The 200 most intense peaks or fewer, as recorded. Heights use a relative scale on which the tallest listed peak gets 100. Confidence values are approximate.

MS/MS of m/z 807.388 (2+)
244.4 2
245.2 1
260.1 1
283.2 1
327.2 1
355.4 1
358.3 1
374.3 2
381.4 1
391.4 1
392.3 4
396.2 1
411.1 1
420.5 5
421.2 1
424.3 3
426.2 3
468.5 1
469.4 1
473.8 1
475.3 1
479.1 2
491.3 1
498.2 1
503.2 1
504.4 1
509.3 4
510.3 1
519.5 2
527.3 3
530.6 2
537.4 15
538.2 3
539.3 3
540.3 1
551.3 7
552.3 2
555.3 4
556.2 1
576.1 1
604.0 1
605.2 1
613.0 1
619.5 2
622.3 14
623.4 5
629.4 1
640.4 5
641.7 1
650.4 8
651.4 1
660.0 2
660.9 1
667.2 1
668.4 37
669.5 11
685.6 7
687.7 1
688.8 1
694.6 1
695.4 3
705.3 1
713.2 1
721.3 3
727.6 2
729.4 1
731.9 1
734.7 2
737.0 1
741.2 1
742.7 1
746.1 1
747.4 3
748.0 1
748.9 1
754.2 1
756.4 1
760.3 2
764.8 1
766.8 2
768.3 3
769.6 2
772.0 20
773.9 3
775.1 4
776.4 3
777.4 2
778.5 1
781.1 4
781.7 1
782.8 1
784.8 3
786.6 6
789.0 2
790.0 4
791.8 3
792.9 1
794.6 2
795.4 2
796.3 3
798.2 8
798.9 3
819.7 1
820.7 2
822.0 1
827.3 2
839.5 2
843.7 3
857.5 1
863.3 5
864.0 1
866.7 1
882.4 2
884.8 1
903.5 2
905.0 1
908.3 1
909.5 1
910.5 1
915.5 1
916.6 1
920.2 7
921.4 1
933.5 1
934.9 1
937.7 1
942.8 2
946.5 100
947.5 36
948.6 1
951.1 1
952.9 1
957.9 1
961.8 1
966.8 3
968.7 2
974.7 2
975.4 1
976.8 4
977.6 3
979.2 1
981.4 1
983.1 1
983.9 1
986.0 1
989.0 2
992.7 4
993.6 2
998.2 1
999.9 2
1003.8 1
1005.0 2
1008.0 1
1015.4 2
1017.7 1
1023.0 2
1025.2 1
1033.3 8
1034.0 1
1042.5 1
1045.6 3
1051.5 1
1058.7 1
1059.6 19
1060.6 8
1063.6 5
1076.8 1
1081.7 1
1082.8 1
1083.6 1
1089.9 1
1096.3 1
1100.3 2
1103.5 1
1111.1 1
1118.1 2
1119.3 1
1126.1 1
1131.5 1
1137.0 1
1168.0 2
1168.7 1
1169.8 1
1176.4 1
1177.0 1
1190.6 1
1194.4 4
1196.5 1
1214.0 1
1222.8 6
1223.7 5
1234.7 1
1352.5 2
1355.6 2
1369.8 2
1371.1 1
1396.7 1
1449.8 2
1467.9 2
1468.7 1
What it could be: {"EDFYLPQVAMC[+57.0215]LK": 0.99}
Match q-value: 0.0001 | From protein: Proline betaine:corrinoid methyltransferase (mtpB, P0DX09) | Organism: Eubacterium limosum | Observed mass: 1612.761 Da
Labelled peaks:
551.3: y4
622.3: y5
946.5: y8
1059.6: y9
1222.8: y10
392.3: b3
555.3: b4
668.4: b5
992.7: b8
1063.6: b9
537.4: b4-H2O
650.4: b5-H2O
747.4: b6-H2O
1045.6: b9-H2O
1449.8: b12-H2O
527.3: a4
640.4: a5
798.2: prec-H2O²⁺
552.3: y4 13C
556.2: b4 13C
623.4: y5 13C
651.4: b5-H2O 13C
669.5: b5 13C
947.5: y8 13C
993.6: b8 13C
1060.6: y9 13C
1223.7: y10 13C

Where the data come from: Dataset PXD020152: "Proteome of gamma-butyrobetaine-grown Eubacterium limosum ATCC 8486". The material is from Eubacterium limosum. The sample was digested using trypsin. Spectrometer: Orbitrap Fusion. Low-resolution MS/MS; allow 0.5 m/z on fragment masses.